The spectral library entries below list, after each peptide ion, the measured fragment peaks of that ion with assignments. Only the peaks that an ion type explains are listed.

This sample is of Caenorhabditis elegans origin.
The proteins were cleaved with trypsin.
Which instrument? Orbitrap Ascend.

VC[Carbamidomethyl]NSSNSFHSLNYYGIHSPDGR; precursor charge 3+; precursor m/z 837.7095
110.071 16 imm(H)
136.076 11 imm(Y)
232.111 11 a2
232.140 100 y2
260.106 44 b2
275.081 8 internal C[Carbamidomethyl]N
334.658 16 y6++
444.220 29 y4
501.243 7 y9++
531.253 52 y5
582.776 8 y10++
668.311 54 y6
739.852 12 y13++
740.354 12 y13++ iso1
804.686 26 y21+++
805.019 44 y21+++ iso1
808.390 22 y14++
831.707 27 p-H2O+++
832.036 47 p-NH3+++
881.920 8 y15++
925.433 14 y16++
982.451 12 y17++
990.939 15 b17++
1001.477 20 y9
1025.970 26 y18++
1033.417 7 b9
1034.446 11 b18++
1069.487 30 y19++
1118.002 20 y20-NH3++
1126.510 64 y20++
1140.492 24 b20++
1140.995 38 b20++ iso1
1164.540 12 y10
1206.525 10 y21++
1207.028 20 y21++ iso1
1278.586 14 y11
1391.659 11 y12
1478.711 17 y13
Estimated probability: 0.99

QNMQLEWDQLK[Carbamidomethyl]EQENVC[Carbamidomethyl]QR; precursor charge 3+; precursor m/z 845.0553
175.119 22 y1
225.098 9 b2-H2O
226.082 13 b2-NH3
243.109 19 b2
244.092 7 internal DQ
260.106 13 internal MQ
357.122 22 b3-NH3
374.148 20 b3
463.207 20 y3
484.196 6 b4-H2O
485.182 26 b4-NH3
562.279 8 y4
598.266 15 b5-NH3
624.294 18 y9++
676.319 21 y5
726.322 7 b6-H2O
735.859 8 y11-H2O++
736.354 13 b11++
744.862 10 y11++
802.378 35 y12++
805.361 15 y6
839.053 100 p-H2O+++
886.907 12 y13-NH3++
895.417 59 y13++
933.419 25 y7
950.933 11 y14-H2O++
951.435 19 y14-NH3++
959.939 56 y14++
1016.481 52 y15++
1027.436 7 b8-H2O
1045.448 8 b8
1062.461 42 y8
1071.999 14 y16-NH3++
1080.510 18 y16++
1146.031 29 y17++
1247.580 24 y9
1360.661 9 y10
Estimated probability: 0.90